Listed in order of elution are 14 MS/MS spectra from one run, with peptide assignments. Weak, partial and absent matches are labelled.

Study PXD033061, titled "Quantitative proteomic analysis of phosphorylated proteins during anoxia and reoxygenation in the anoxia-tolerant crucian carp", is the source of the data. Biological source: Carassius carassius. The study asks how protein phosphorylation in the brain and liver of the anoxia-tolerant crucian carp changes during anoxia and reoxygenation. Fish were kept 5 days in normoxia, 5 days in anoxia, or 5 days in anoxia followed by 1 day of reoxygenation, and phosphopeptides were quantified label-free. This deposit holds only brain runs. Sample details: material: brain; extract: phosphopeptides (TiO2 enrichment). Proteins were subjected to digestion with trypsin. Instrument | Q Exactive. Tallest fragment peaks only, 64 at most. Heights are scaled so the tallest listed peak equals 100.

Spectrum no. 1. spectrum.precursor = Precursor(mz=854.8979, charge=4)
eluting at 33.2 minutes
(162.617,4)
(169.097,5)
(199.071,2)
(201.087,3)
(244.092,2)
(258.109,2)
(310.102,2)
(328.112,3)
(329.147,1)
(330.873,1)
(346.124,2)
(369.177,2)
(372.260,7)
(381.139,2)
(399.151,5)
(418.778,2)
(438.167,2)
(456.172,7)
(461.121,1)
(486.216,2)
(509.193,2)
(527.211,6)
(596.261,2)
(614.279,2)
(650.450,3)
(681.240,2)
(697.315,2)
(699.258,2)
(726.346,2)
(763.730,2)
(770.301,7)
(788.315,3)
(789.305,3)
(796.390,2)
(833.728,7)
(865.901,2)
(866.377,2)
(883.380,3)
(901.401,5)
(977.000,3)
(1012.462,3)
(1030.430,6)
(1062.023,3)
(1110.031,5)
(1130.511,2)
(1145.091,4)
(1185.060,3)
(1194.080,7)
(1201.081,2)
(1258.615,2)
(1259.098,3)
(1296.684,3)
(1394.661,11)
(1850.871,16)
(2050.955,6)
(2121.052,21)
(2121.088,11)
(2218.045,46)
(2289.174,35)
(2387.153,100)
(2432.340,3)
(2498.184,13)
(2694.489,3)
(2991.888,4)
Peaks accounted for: PA internal at 169.097, b2-H2O at 199.071, EA internal at 201.087, AGD internal at 244.092, EAG internal at 258.109, b3-H2O at 328.112, EAGA internal at 329.147, b3 at 346.124, PAAE internal at 369.177, y3 at 372.260, b4-H2O at 399.151, b5-H2O at 456.172, b6-H2O at 527.211, b8-H2O at 699.258, b9-H2O at 770.301, b9 at 788.315, y23+++ at 796.390, b10-H2O at 883.380, b10 at 901.401, y19-H3PO4++ at 977.000, b11 at 1030.430, y21++ at 1110.031, y23-H3PO4++ at 1145.091, y23-H2O++ at 1185.060, y23++ at 1194.080, y24++ at 1258.615, y12-H3PO4 at 1296.684, y12 at 1394.661, y17 at 1850.871, y19 at 2050.955, y21-H3PO4 at 2121.088, y23-H3PO4 at 2289.174, y23 at 2387.153, y24-H2O at 2498.184
Peptide: ESEAGAGDAIEPAPAAEGEAAKPEGEATKET(+79.97)PKK, probability 0.70; else ESEAGAGDAIEPAPAAEGEAAKPEGEAT(+79.97)KETPKK, probability 0.15
The doubt is over which residue is modified.

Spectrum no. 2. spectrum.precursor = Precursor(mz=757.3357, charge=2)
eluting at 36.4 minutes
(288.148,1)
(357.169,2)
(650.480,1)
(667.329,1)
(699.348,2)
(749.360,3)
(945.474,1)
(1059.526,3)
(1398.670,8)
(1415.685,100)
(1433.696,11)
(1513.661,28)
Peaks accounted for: b2 at 288.148, b3-H3PO4 at 357.169, b7-H3PO4 at 667.329, y7 at 749.360, y9 at 945.474, y11 at 1059.526, parent at 1513.661
Peptide: RMS(+79.97)GGPVPSASMTR, probability 0.90
Formula: C57H101N20O22PS2
Bonds covered: 4 of 13

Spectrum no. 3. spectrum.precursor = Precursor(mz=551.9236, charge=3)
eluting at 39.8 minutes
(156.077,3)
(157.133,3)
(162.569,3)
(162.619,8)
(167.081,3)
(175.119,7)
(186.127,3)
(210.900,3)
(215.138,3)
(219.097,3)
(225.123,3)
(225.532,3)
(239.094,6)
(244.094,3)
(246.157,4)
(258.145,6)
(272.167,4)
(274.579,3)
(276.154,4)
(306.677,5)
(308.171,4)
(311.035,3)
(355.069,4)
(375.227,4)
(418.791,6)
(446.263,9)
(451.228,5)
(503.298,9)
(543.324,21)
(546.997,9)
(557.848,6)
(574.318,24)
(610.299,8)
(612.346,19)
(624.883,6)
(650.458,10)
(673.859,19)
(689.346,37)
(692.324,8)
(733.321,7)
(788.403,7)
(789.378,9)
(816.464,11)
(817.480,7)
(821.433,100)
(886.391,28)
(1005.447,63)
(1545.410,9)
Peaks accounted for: a2 at 215.138, b2-H2O at 225.123, y2-H2O at 258.145, y2 at 276.154, y3 at 375.227, y4 at 446.263, y6 at 574.318, b5-H2O at 610.299, y7 at 689.346, y8 at 788.403
Peptide: ELKPC(+57.02)AS(+79.97)VDGAAVEK, probability 0.90
Formula: C66H113N18O27PS
Bonds covered: 6 of 14

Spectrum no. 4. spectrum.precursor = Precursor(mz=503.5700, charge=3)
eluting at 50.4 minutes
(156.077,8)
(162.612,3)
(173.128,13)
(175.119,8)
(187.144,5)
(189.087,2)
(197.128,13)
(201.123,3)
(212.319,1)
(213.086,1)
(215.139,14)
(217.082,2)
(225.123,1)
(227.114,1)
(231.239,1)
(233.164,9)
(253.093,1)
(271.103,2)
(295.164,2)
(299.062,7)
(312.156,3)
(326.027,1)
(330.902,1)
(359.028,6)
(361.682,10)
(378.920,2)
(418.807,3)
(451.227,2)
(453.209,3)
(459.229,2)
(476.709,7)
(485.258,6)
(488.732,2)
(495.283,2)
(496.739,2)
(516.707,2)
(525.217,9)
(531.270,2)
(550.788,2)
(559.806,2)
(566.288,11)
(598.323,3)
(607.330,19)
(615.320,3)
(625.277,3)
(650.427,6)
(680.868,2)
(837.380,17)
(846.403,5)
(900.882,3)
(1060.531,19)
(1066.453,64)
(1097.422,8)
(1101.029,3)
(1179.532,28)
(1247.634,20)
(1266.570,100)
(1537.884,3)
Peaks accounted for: IS-CO internal at 173.128, y1 at 175.119, IS internal at 201.123, a2 at 215.139, b2-H2O at 225.123, y4-H2O++ at 295.164, b3-H2O at 312.156, y5++ at 361.682, y7++ at 476.709, y8-NH3++ at 525.217, y4 at 607.330, y10-NH3++ at 625.277, y6 at 837.380, y8 at 1066.453, y9 at 1179.532, y10 at 1266.570
Peptide: EISLNDDDERFR, probability 0.99
Formula: C62H97N19O25
Bonds covered: 8 of 11

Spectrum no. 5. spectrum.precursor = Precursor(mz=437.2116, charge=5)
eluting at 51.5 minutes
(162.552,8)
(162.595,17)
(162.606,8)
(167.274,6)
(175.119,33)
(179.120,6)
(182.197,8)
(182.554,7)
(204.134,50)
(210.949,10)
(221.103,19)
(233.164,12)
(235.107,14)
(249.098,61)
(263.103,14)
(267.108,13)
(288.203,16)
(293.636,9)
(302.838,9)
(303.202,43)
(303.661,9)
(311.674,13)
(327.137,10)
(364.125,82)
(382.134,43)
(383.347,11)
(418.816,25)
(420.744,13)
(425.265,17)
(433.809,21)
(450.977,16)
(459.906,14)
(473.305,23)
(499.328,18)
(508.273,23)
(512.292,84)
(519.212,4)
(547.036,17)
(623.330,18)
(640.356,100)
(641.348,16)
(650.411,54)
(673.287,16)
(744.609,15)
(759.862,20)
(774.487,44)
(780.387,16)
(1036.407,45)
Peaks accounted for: y1 at 175.119, DF-CO internal at 235.107, b2-H2O at 249.098, DF internal at 263.103, b2 at 267.108, y2 at 288.203, y5-H2O++ at 311.674, b3-H2O at 364.125, b3 at 382.134, y3 at 425.265, parent-NH3^5 at 433.809, y8++ at 508.273, y4 at 512.292, y5-NH3 at 623.330, y5 at 640.356, b5 at 673.287, b8-H2O at 1036.407
Peptide: EHDYKDEHLDFIQSHIR, probability 0.99
Formula: C96H140N28O31
Bonds covered: 9 of 16

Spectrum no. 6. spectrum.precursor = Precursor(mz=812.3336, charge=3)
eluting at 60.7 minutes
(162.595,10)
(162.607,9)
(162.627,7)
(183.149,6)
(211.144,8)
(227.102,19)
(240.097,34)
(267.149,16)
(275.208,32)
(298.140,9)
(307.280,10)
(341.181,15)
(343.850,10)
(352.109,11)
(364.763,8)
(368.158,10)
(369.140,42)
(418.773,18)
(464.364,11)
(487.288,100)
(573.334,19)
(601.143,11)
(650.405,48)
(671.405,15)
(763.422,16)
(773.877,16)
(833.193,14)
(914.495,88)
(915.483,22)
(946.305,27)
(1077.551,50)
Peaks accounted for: IP-CO internal at 183.149, IP internal at 211.144, PE internal at 227.102, b2-NH3 at 240.097, y2 at 275.208, PEA internal at 298.140, PDK internal at 341.181, b3-H2O at 368.158, b3-NH3 at 369.140, y4 at 487.288, y6 at 671.405, y9 at 914.495, y10 at 1077.551
Peptide: QQEYDS(+79.97)DDPEAYGGEAIPDKK, probability 0.60; else QQEY(+79.97)DSDDPEAYGGEAIPDKK, probability 0.25
The doubt is over which residue is modified.

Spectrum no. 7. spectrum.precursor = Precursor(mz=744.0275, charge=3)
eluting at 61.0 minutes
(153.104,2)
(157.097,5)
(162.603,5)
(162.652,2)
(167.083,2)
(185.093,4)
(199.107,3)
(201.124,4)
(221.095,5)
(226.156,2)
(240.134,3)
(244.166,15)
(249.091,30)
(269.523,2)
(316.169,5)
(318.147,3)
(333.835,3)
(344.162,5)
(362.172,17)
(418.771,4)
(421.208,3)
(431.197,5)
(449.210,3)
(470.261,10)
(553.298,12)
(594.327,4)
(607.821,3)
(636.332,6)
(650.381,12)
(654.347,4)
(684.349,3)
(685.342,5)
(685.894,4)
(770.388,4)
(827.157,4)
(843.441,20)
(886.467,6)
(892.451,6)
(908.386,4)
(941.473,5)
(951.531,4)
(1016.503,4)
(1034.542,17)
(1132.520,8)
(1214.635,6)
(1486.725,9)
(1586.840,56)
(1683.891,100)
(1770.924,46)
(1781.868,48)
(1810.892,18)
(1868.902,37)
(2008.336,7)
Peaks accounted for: b2-CH4SO at 185.093, PT internal at 199.107, IS internal at 201.124, a2 at 221.095, y2-H2O at 226.156, y2 at 244.166, b2 at 249.091, b3-H2O at 344.162, b3 at 362.172, a4 at 421.208, b4-H2O at 431.197, b4 at 449.210, y4 at 470.261, PPETK internal at 553.298, y6-H2O at 636.332, y6 at 654.347, y10-H3PO4 at 1034.542, y10 at 1132.520, y15-H3PO4 at 1586.840, y16-H3PO4 at 1683.891, y17-H3PO4 at 1770.924, y16 at 1781.868, y17 at 1868.902
Peptide: M(+15.99)TISPPPETKPTLS(+79.97)PSPEPK, probability 0.85; else anything else, probability 0.15
Formula: C95H157N22O35PS
Bonds covered: 7 of 19

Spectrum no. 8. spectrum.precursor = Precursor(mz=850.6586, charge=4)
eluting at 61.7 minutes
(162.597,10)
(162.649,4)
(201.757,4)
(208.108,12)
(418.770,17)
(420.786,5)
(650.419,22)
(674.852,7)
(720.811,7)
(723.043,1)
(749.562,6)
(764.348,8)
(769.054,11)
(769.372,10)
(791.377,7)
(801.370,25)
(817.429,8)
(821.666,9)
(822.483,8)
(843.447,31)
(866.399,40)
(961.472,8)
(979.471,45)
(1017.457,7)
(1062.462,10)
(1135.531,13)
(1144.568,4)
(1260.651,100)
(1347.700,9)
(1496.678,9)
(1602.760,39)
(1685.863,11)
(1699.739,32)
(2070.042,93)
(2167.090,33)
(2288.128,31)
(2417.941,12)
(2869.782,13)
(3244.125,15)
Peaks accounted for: y21+++ at 723.043, b9-H2O at 791.377, y8 at 822.483, y16++ at 843.447, b10 at 866.399, b11-H2O at 961.472, b11 at 979.471, b13-H3PO4 at 1135.531, y12 at 1260.651, y13 at 1347.700, y30-H2O++ at 1496.678, y16 at 1685.863, y20 at 2070.042, y21 at 2167.090
Peptide: KFGGGSSSTGLSS(+79.97)PPSEAPLQSPPEDQGPPPAKK, probability 0.50; else KFGGGSSSTGLS(+79.97)SPPSEAPLQSPPEDQGPPPAKK, probability 0.05; else anything else, probability 0.45
The doubt is over which residue is modified.

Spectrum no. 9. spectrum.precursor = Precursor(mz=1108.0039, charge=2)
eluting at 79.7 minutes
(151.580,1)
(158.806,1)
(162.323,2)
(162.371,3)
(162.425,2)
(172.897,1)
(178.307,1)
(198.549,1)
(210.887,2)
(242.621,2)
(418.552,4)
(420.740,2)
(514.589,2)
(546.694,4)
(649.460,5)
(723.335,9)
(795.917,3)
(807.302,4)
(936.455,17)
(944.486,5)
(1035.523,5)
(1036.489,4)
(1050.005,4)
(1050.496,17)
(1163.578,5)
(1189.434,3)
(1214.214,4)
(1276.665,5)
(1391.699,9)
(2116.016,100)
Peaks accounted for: y15++ at 795.917, y9 at 936.455, y18-H3PO4++ at 944.486, y10 at 1035.523, y11 at 1163.578, y12 at 1276.665, y13 at 1391.699
Peptide: NDS(+79.97)VEKADIQVGGVGESQFR, probability 0.90
Formula: C89H144N27O37P
Bonds covered: 6 of 19

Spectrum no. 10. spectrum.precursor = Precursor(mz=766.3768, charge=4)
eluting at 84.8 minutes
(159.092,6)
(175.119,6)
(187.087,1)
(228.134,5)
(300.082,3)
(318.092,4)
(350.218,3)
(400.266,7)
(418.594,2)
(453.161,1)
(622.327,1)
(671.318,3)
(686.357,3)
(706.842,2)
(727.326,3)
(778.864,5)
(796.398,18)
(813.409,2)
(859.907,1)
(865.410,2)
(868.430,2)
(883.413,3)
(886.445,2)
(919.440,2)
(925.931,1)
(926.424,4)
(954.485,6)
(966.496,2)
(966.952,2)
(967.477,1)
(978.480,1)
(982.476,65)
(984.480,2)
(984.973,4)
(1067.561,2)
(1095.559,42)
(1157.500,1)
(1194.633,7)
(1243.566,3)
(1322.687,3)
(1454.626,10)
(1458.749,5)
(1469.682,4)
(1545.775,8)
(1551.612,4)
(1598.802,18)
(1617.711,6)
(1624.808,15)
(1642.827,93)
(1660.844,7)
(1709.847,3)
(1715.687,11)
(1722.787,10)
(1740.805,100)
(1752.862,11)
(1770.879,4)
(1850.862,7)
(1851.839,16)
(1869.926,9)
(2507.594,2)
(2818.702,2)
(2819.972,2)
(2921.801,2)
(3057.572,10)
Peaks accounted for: W immonium at 159.092, y1 at 175.119, VQ internal at 228.134, b3 at 350.218, y3 at 400.266, y11-H3PO4++ at 622.327, y11++ at 671.318, y13-H3PO4++ at 686.357, y12++ at 706.842, y14++ at 778.864, b7 at 796.398, y17-H2O++ at 925.931, y17-NH3++ at 926.424, a8 at 954.485, y8 at 978.480, b8 at 982.476, a9 at 1067.561, b9 at 1095.559, b10 at 1194.633, b11 at 1322.687, y14-H3PO4 at 1458.749, y13 at 1469.682, y15-H3PO4 at 1545.775, y16-H3PO4 at 1642.827, y16-H2O at 1722.787, y16 at 1740.805, y17-H3PO4 at 1770.879, y17-H2O at 1850.862, y17-NH3 at 1851.839
Peptide: LVHPDYAWIVQPSSGAAYERPGTS(+79.97)PKR, probability 0.90; else LVHPDYAWIVQPSSGAAYERPGT(+79.97)SPKR, probability 0.10
The doubt is over which residue is modified.
Formula: C135H205N38O42P
Bonds covered: 13 of 26

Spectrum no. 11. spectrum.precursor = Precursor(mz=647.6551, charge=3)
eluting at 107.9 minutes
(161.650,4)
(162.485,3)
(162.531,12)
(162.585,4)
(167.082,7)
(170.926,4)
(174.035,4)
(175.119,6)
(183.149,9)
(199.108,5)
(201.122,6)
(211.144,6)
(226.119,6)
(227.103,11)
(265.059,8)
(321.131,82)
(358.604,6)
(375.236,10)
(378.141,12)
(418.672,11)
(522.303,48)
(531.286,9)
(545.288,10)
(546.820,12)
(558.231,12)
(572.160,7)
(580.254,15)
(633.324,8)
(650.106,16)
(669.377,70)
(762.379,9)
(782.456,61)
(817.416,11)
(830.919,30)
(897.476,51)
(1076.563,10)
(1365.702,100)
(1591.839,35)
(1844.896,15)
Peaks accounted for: y1 at 175.119, a2 at 183.149, PT internal at 199.108, VT internal at 201.122, b2 at 211.144, PE internal at 227.103, PS(+79.97) internal at 265.059, y3 at 375.236, b3 at 378.141, y4 at 522.303, b5-H2O at 558.231, b10++ at 580.254, y5 at 669.377, y6 at 782.456, y7 at 897.476, y11 at 1365.702
Peptide: LPS(+79.97)PTPENKDLFFVTR, probability 0.98
Formula: C86H134N21O28P
Bonds covered: 9 of 15

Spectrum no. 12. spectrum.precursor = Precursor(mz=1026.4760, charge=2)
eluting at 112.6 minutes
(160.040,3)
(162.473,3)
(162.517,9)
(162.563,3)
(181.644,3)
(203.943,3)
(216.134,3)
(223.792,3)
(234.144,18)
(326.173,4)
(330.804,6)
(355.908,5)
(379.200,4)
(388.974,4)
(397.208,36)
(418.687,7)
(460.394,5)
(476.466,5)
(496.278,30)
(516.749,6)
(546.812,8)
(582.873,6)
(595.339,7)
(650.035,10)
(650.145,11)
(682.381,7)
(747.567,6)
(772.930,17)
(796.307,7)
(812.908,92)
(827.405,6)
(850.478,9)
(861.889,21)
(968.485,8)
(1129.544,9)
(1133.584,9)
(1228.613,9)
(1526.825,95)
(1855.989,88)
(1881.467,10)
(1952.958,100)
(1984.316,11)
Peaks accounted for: y2-H2O at 216.134, y2 at 234.144, y3-H2O at 379.200, y3 at 397.208, y4 at 496.278, y5 at 595.339, b6 at 682.381, y14-H3PO4++ at 812.908, b8-H3PO4 at 850.478, y14++ at 861.889
Peptide: TLDPRVS(+79.97)VDS(+79.97)NLVVYSK, probability 0.90
Formula: C83H140N22O34P2
Bonds covered: 6 of 16

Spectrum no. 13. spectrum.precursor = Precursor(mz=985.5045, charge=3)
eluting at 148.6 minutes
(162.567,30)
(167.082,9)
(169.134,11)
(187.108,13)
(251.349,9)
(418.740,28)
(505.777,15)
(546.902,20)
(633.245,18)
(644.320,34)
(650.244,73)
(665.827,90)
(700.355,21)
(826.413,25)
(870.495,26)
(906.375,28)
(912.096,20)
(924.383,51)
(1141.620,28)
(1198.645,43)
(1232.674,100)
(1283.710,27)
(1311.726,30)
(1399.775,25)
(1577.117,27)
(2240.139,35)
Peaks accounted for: y12++ at 665.827, b6 at 700.355, y8-H3PO4 at 826.413, y8-H2O at 906.375, y8 at 924.383, b10 at 1141.620, b11 at 1198.645, y12-H3PO4 at 1232.674, b12 at 1311.726
Peptide: RETEALLQSIGISPEPPLVPTPMS(+79.97)PSK, probability 0.40; else RETEALLQSIGISPEPPLVPTPMSPS(+79.97)K, probability 0.15; else anything else, probability 0.45
The doubt is over which residue is modified.

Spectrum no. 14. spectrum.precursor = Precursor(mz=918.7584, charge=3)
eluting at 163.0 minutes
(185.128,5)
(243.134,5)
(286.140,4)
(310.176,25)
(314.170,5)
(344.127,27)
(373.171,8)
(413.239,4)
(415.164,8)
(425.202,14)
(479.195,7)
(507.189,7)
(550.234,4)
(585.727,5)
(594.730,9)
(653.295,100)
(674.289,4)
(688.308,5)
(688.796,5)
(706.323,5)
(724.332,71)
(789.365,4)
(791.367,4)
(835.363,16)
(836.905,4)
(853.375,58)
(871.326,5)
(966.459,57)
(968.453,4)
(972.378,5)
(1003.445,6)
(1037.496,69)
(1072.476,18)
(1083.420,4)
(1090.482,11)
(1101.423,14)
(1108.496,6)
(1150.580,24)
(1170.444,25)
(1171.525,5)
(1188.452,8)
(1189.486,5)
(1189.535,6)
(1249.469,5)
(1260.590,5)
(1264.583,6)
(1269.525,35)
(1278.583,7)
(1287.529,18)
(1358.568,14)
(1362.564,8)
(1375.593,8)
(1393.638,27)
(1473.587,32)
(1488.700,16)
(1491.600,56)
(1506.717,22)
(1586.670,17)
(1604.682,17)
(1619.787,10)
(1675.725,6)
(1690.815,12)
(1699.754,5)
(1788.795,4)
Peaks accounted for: LA internal at 185.128, b2 at 243.134, VAD internal at 286.140, y2 at 310.176, ALE internal at 314.170, PMD internal at 344.127, SVAD internal at 373.171, ADLL internal at 413.239, APMD internal at 415.164, y3 at 425.202, PMDY internal at 507.189, b10-H2O++ at 594.730, y5 at 653.295, y6-H2O at 706.323, y6 at 724.332, b7-H3PO4 at 791.367, y7-H2O at 835.363, y7 at 853.375, b7-H2O at 871.326, y8 at 966.459, b8-H2O at 972.378, y9 at 1037.496, b9-H2O at 1101.423, b10-H3PO4 at 1108.496, y10 at 1150.580, b10-H2O at 1188.452, b12-H3PO4 at 1278.583, b11-H2O at 1287.529, b12-H2O at 1358.568, b13-H2O at 1473.587, b13 at 1491.600, b14-H3PO4 at 1506.717, b14-H2O at 1586.670, b14 at 1604.682, b15-H3PO4 at 1619.787, b16-H3PO4 at 1690.815, b15-H2O at 1699.754, b16 at 1788.795
Peptide: ELS(+79.97)NEHVTESVADLLALEAPMDYK, probability 0.95
Formula: C116H185N28O45PS
Bonds covered: 10 of 23